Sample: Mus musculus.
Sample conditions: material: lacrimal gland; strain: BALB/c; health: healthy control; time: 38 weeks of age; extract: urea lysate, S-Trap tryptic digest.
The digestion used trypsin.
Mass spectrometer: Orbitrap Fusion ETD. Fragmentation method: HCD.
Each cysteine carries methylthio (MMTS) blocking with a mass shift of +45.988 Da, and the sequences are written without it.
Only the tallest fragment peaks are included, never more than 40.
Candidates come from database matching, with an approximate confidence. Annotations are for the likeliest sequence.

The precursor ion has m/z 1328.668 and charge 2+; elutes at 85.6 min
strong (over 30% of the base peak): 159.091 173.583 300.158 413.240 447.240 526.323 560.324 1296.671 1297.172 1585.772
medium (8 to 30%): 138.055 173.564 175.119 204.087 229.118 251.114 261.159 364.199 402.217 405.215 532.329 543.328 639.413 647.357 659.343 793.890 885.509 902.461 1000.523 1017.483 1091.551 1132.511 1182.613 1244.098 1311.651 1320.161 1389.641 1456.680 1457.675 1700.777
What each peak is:
y1: 175.119
y5: 543.328
y8: 902.461
y9: 1017.483
y10: 1132.511
y12: 1389.641
y14: 1585.772
y15: 1700.777
b2: 229.118
b3: 300.158
b4: 413.240
b5: 526.323
b6: 639.413
p-CH4SO++: 1296.671
p-NH3++: 1320.161
p-CH4SO++ iso1: 1297.172
Suggested sequence: DLAILLGM[+15.9949]LDPVEKDDNNMPVTAR [firm, 99%]
Modifications: oxidation on M8 | Theoretical neutral mass: 2655.3248 Da | Bonds covered: 13 of 23 | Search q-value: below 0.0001 | Protein match: Peroxiredoxin-6 (Prdx6, O08709) | Location: 109-132 | Organism: Mus musculus | Neutral mass: 2655.321 Da